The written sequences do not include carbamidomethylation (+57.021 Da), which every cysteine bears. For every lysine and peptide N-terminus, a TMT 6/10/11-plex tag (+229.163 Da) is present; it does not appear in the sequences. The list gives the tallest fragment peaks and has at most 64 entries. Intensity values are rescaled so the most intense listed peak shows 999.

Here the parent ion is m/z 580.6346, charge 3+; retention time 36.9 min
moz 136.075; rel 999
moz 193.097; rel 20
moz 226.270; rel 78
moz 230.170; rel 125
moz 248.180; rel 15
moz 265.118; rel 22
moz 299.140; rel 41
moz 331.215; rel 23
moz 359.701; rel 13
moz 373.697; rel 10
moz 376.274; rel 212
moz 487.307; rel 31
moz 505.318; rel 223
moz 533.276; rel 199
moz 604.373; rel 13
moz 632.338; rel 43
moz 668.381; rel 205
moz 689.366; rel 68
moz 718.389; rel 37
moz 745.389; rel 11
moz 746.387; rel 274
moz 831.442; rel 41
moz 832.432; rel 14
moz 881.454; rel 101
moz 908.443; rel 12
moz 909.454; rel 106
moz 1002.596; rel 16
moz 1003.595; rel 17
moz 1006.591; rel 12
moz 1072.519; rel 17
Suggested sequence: TSDVGGYYYEK (99%)
Calculated monoisotopic mass: 1738.8820 Da
Mass error: +0.0 ppm
Share of listed intensity explained: 90%
Bond coverage: 9 of 10
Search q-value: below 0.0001
Protein: Microtubule-associated protein 1B (MAP1B, P46821)
Location: 1898-1908
Measured neutral mass: 1738.882 Da
Matched peaks: 136.075 [Imm-Y], 230.170 [cleaved tag], 331.215 [b1], 376.274 [y1], 487.307 [y2-H2O], 505.318 [y2], 533.276 [b3], 632.338 [b4], 668.381 [y3], 689.366 [b5], 718.389 [a6], 746.387 [b6], 831.442 [y4], 881.454 [a7], 909.454 [b7], 1072.519 [b8]

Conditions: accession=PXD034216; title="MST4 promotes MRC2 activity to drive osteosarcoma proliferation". Species sampled: Homo sapiens. Recorded for this sample: strain: SaOS-2; material: osteosarcoma cells; tmt mix: MST4 overexpression and empty vector control, three replicates each. The protease used was trypsin. Spectra were recorded on Orbitrap Fusion using HCD fragmentation.